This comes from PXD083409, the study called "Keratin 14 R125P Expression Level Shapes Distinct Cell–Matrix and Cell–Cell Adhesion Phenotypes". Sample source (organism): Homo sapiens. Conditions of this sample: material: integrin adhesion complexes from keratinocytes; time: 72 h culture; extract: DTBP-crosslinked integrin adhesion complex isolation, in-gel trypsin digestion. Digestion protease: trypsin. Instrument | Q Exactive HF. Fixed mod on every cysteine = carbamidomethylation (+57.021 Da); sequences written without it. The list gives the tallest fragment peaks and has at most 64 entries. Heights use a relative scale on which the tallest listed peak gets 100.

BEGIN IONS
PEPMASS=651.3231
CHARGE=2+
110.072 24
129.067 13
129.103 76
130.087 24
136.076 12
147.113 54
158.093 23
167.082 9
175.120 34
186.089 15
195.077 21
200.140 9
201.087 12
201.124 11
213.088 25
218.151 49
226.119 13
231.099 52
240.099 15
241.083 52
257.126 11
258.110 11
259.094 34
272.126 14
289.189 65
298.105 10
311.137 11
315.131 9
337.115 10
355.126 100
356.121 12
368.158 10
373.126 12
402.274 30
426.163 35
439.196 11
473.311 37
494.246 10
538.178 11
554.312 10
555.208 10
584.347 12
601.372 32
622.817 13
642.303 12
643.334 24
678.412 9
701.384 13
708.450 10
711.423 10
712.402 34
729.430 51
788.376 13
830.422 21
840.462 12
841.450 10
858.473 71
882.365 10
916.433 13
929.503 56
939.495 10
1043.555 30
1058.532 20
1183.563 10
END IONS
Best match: EENAEQQALAAK
Chance of being right: 99%
Not ruled out: none close
Modifications: none
Precursor mass error: +4.4 ppm
Backbone bonds with an ion: 10 of 11
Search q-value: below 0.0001
Protein: Structural maintenance of chromosomes protein 3 (SMC3, Q9UQE7)
Protein positions: 475-486
Species: Homo sapiens
Order not shown by the fragments: none
Assigned peaks: 147.113 [y1] | 218.151 [y2] | 289.189 [y3] | 402.274 [y4] | 473.311 [y5] | 601.372 [y6] | 729.430 [y7] | 858.473 [y8] | 929.503 [y9] | 1043.555 [y10] | 259.094 [b2] | 129.103 [y1-H2O] | 130.087 [y1-NH3] | 200.140 [y2-H2O] | 201.124 [y2-NH3] | 584.347 [y6-NH3] | 712.402 [y7-NH3] | 840.462 [y8-H2O] | 841.450 [y8-NH3] | 241.083 [b2-H2O] | 355.126 [b3-H2O] | 426.163 [b4-H2O] | 555.208 [b5-H2O] | 882.365 [b8-H2O] | 231.099 [a2] | 158.093 [internal NA-CO] | 186.089 [internal NA] | 201.087 [internal AE] | 240.099 [internal EQ-H2O] | 257.126 [internal QQ] | 258.110 [internal EQ] | 315.131 [internal ENA]